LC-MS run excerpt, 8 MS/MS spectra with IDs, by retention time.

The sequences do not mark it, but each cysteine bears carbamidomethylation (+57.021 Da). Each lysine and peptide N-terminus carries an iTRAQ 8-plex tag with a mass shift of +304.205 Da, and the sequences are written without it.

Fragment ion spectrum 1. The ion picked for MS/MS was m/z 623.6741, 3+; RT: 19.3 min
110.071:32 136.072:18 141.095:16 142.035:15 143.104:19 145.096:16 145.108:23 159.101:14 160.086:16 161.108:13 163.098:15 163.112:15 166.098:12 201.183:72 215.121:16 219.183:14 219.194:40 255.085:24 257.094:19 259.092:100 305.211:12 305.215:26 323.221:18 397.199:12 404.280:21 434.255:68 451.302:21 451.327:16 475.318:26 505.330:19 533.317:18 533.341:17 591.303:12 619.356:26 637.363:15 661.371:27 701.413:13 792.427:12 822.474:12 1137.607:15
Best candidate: SLNLSDNALGEK (good)
Theoretical neutral mass: 1868.0465 Da
Backbone bonds with an ion: 5 of 11
Peak labels: 305.215 = intact tag | 619.356 = b3 | 505.330 = b2 | 451.327 = y1 | 637.363 = y3 | 1137.607 = y8

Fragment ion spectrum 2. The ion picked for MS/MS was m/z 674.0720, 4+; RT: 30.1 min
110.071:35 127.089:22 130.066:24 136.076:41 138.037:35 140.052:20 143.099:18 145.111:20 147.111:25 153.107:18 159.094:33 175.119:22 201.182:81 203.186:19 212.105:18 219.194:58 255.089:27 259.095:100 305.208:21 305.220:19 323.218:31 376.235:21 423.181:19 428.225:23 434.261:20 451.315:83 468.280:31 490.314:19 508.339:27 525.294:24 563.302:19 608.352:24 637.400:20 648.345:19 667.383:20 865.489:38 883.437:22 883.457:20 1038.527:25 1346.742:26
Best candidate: YGWTAFCGPVGPTGQAACGK (good)
Theoretical neutral mass: 2692.3351 Da
Backbone bonds with an ion: 5 of 19
Peak labels: 451.315 = y1 | 136.076 = imm(Y) | 159.094 = imm(W) | 468.280 = b1 | 508.339 = y2 | 525.294 = b2 | 305.208 = intact tag | 883.457 = b5

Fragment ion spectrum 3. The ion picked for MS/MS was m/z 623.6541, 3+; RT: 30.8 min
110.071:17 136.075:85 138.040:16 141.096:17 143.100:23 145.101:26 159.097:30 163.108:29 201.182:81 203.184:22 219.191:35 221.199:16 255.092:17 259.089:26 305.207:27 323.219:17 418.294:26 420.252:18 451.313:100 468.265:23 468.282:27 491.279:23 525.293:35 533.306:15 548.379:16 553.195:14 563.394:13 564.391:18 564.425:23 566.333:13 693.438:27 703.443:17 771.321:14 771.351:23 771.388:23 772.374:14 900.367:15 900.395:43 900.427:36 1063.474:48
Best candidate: YGMDEYLEIK (firm)
Theoretical neutral mass: 1867.9851 Da
Backbone bonds with an ion: 8 of 9
Peak labels: 451.313 = y1 | 136.075 = imm(Y) | 1063.474 = b6 | 900.395 = b5 | 525.293 = b2 | 305.207 = intact tag | 468.282 = b1 | 693.438 = y3 | 771.351 = b4 | 564.391 = y2

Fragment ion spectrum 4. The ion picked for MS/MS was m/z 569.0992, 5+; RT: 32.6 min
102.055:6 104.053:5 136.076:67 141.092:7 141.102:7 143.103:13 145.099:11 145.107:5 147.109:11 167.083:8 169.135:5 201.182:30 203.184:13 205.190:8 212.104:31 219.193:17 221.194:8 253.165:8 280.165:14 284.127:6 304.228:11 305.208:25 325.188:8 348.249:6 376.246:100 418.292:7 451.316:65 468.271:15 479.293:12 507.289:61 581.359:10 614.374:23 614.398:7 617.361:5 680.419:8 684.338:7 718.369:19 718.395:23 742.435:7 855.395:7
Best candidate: AMPNILMLRPADGNETAGAYK (good)
Theoretical neutral mass: 2840.5138 Da
Backbone bonds with an ion: 6 of 20
Peak labels: 376.246 = b1 | 136.076 = imm(Y) | 451.316 = y1 | 507.289 = b2 | 212.104 = internal-PN | 305.208 = intact tag | 718.395 = b4 | 614.374 = y2 | 479.293 = a2 | 325.188 = internal-PNI | 742.435 = y4 | 348.249 = a1 | 102.055 = imm(E) | 284.127 = internal-PAD | 104.053 = imm(M)

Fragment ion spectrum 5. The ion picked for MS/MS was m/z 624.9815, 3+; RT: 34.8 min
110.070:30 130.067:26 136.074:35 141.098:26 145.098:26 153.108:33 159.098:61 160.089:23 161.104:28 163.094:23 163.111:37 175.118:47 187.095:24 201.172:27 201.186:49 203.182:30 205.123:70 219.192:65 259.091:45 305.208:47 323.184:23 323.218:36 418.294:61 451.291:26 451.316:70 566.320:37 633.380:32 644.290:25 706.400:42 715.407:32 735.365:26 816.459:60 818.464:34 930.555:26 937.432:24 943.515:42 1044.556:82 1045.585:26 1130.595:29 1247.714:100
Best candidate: FNTIGVSDAISMGTR (good)
Theoretical neutral mass: 1871.9718 Da
Backbone bonds with an ion: 4 of 14
Peak labels: 175.118 = y1 | 305.208 = intact tag | 566.320 = b2 | 735.365 = y7 | 937.432 = y9

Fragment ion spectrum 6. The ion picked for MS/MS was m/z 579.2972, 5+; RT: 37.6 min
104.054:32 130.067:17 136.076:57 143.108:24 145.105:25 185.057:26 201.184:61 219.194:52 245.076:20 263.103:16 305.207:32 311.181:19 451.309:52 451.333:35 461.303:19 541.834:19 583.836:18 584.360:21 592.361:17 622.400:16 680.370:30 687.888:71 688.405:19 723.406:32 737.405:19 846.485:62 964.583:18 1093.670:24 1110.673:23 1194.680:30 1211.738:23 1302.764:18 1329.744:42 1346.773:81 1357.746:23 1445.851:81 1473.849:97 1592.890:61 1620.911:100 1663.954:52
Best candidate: RPGRPIETYVFAMFDENNK (good)
Theoretical neutral mass: 2891.5214 Da
Backbone bonds with an ion: 8 of 18
Peak labels: 1620.911 = b11 | 1473.849 = b10 | 1445.851 = a10 | 687.888 = b9++ | 846.485 = b12++ | 136.076 = imm(Y) | 451.309 = y1 | 104.054 = imm(M) | 305.207 = intact tag | 1194.680 = b8-NH3 | 1093.670 = b7-NH3 | 1110.673 = b7 | 1211.738 = b8 | 1357.746 = b9-NH3 | 245.076 = internal-DE | 461.303 = b1 | 737.405 = b10++ | 311.181 = internal-PGR | 964.583 = b6-NH3 | 263.103 = internal-FD

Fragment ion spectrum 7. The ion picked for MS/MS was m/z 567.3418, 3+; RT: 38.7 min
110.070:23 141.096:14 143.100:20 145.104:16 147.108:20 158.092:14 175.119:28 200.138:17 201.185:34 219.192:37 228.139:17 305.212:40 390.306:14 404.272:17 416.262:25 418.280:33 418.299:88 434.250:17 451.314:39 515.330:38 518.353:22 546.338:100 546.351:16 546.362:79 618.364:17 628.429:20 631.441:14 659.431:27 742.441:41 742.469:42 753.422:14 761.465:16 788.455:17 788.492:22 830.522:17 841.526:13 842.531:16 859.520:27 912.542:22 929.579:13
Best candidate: IQIEAVNLVQIR (firm)
Theoretical neutral mass: 1699.0299 Da
Backbone bonds with an ion: 10 of 11
Peak labels: 418.299 = b1 | 742.469 = y6 | 305.212 = intact tag | 515.330 = y4 | 175.119 = y1 | 859.520 = b5 | 659.431 = b3 | 416.262 = y3 | 912.542 = y8 | 518.353 = a2 | 788.492 = b4 | 628.429 = y5 | 546.351 = b2 | 390.306 = a1 | 158.092 = y1-NH3 | 631.441 = a3 | 841.526 = y7

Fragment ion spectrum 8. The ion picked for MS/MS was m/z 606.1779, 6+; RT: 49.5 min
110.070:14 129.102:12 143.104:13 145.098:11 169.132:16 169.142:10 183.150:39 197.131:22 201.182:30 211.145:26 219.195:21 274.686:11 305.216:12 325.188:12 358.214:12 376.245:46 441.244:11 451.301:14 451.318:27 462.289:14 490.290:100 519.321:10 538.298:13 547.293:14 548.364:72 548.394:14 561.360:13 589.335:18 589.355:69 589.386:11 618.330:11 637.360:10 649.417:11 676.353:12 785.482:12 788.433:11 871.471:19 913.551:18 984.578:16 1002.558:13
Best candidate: ANVPVAGVNVPVVGGHAGITILPLFSQATPK (good)
Theoretical neutral mass: 3631.1075 Da
Backbone bonds with an ion: 8 of 30
Peak labels: 490.290 = b2 | 548.364 = y2 | 589.355 = b3 | 376.245 = b1 | 183.150 = internal-LP-CO | 451.318 = y1 | 211.145 = internal-LP | 197.131 = internal-VP | 589.335 = y8-H2O++ | 913.551 = b7 | 169.132 = internal-VP-CO | 462.289 = a2 | 547.293 = internal-PVVGGH | 110.070 = imm(H) | 561.360 = a3 | 538.298 = internal-PVAGVN | 325.188 = internal-PVAG | 358.214 = internal-PLF | 785.482 = b5 | 305.216 = intact tag | 649.417 = y3 | 274.686 = y2++

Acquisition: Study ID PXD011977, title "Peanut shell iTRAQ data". Sample species: Arachis hypogaea. The sample: run type: fraction series; material: shell; extract: high-pH reversed-phase peptide fraction; itraq channels: mixed treatment conditions. Protease: trypsin. Mass spectrometer: TripleTOF 5600.